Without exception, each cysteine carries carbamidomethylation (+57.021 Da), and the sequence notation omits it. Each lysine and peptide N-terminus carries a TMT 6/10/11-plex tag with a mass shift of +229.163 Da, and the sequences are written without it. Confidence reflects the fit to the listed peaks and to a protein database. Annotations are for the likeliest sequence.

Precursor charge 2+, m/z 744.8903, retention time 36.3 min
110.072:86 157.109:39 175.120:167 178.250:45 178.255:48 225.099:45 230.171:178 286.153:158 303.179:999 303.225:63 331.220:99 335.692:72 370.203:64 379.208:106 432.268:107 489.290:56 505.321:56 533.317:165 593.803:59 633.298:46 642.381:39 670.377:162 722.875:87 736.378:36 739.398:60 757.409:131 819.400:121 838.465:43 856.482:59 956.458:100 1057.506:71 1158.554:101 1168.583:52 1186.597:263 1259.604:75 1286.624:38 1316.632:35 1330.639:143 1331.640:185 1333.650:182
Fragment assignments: y1 +R (175.120), y2 +Q (303.179), y5 +TND (633.298), y7 +SV (819.400), y8 +H (956.458), y9 +T (1057.506), y10 +T (1158.554), b1 +T (331.220), b2 +T (432.268), b3 +T (533.317), b4 +H (670.377), b5 +S (757.409), b5 2+ (379.208), b6 +V (856.482), b9 +TND (1186.597), b9 2+ (593.803), y1-H2O (157.109), y2-NH3 (286.153), b5-H2O (739.398), b5-H2O 2+ (370.203), b6-H2O (838.465), b9-H2O (1168.583), a1 (303.225), a3 (505.321), a4 (642.381), p-NH3 2+ (736.378), int(HS) (225.099), imm(H) (110.072), tag ion (230.171)
Match: TTTHSVTNDQR
Confidence: 99%
Molecular formula: C57[13C]4H102N19[15N]O23 | Monoisotopic mass: 1487.7531 Da | Precursor error: +8.7 ppm | Matched intensity: 79% | Bonds covered: 8 of 10 | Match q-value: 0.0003 | Cleavage: one end was not made by the enzyme | Residues the ladder does not order: T7-D9

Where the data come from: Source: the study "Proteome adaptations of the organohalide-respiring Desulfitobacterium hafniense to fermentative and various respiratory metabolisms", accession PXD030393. In terms of species, the sample is from Desulfitobacterium hafniense DCB-2. Experimental condition: strain: DCB-2; material: cells; extract: OFF-Gel peptide fraction; fraction: 09. Proteins were subjected to digestion with trypsin. Setup: Orbitrap Fusion Lumos, HCD.